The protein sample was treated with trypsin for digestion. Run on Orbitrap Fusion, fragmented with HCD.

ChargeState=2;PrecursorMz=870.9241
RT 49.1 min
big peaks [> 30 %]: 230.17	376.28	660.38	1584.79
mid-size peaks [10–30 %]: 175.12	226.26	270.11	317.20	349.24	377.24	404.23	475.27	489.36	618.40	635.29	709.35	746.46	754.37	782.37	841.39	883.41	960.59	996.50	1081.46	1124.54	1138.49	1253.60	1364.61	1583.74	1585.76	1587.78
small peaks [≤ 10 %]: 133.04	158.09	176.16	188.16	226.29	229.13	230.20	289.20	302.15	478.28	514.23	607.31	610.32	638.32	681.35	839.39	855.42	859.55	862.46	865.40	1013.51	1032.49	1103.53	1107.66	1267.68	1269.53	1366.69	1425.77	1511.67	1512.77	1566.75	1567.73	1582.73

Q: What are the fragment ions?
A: 175.12 is y1+, 660.38 is y6+, 1032.49 is y9+, 1103.53 is y10+, 1364.61 is y12+, 377.24 is b1+, 478.28 is b2+, 638.32 is b3+, 709.35 is b4+, 1081.46 is b7+, 1138.49 is b8+, 1269.53 is b9+, 158.09 is y1-NH3+, 229.13 is y2-NH3+, 349.24 is a1+, 610.32 is a3+, 681.35 is a4+, 270.11 is internal PDG, 302.15 is internal GML, 514.23 is internal PDGML, 133.04 is imm C(cam), 230.17 is tag ion

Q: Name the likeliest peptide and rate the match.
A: [+229.1629]-FTC[+57.0215]AC[+57.0215]PDGMLLAR
Match confidence: 99%

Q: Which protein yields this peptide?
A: Low-density lipoprotein receptor (LDLR, P01130), residues 694 to 706.